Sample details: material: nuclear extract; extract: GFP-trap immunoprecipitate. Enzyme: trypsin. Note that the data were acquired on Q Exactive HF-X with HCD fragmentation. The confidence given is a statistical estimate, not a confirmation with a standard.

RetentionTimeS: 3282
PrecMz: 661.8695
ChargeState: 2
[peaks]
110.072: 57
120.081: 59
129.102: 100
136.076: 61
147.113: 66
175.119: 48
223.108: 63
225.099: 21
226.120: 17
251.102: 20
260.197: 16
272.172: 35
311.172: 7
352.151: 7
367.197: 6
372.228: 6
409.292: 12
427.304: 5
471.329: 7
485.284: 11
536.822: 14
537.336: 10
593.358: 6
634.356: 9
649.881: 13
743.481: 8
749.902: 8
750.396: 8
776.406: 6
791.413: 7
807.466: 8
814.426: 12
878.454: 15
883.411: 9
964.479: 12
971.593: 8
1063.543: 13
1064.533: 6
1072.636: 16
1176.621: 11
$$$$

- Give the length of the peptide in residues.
  A total of 11 residues.

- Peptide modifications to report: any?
  None to report.

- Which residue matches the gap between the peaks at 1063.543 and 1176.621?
  Gap of 113.078 observed, consistent with residue mass 113.084 for leucine or isoleucine (L/I).

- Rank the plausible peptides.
  SYTEVIRDVIK
Certainty: 99%

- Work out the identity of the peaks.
  y1-H2O at 129.102; imm(Y) at 136.076; y1 at 147.113; a2 at 223.108; b2 at 251.102; y2 at 260.197; b3 at 352.151; y9(2+) at 536.822; y6 at 743.481; b8 at 964.479; y8 at 971.593; b9 at 1063.543; y9 at 1072.636; b10 at 1176.621

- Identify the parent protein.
  U11/U12 small nuclear ribonucleoprotein 48 kDa protein (Snrnp48, Q9D361), residues 236 to 246.

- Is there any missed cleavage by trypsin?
  No cut occurred after R7, so the count is 1.

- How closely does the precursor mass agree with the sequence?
  The computed m/z is 661.8694; the error is therefore +0.2 ppm.

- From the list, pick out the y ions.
  y1, y2, y6, y8 and y9.